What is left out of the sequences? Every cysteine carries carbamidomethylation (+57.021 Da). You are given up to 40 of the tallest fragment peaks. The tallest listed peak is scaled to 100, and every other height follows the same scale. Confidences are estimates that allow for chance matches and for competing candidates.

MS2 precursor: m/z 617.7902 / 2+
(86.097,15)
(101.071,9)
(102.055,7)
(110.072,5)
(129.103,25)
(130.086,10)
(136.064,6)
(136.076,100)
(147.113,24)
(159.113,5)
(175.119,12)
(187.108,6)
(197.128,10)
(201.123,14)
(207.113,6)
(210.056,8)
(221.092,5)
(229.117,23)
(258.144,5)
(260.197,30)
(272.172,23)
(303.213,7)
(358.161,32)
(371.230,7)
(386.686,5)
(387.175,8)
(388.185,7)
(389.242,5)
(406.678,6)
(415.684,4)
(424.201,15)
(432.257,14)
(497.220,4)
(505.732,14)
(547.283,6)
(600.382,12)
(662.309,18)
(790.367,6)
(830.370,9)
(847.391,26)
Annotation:
147.113  y1
303.213  y2
432.257  y3
547.283  y4
662.309  y5
790.367  y6
847.391  y7
424.201  y7 2+
505.732  y8 2+
388.185  b3
129.103  y1-H2O
130.086  y1-NH3
386.686  y6-H2O 2+
387.175  y6-NH3 2+
830.370  y7-NH3
415.684  y7-NH3 2+
497.220  y8-NH3 2+
207.113  b2-H2O
197.128  a2
221.092  YG internal
86.097  imm L/I
101.071  imm Q
102.055  imm E
136.076  imm Y
Possible sequences:
- (pyro)-QLYGQDDERK - 99%
Monoisotopic mass: 1233.5626 Da
Mass error: +2.6 ppm
Intensity explained: 64%
Cleavages seen: 8 of 9
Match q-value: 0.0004
Source protein: Prion-like (glutamine/asparagine-rich) domain bearing protein pqn-59 (pqn-59, O61708)
Organism: Caenorhabditis elegans
Measured neutral mass: 1233.566 Da
Order not shown by the fragments: Q1-L2

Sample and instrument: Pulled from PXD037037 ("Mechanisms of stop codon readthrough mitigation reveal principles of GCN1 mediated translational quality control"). Species in the dataset: Caenorhabditis elegans and Homo sapiens. The proteins had been digested by trypsin. Acquisition details: instrument Q Exactive HF, fragmentation HCD.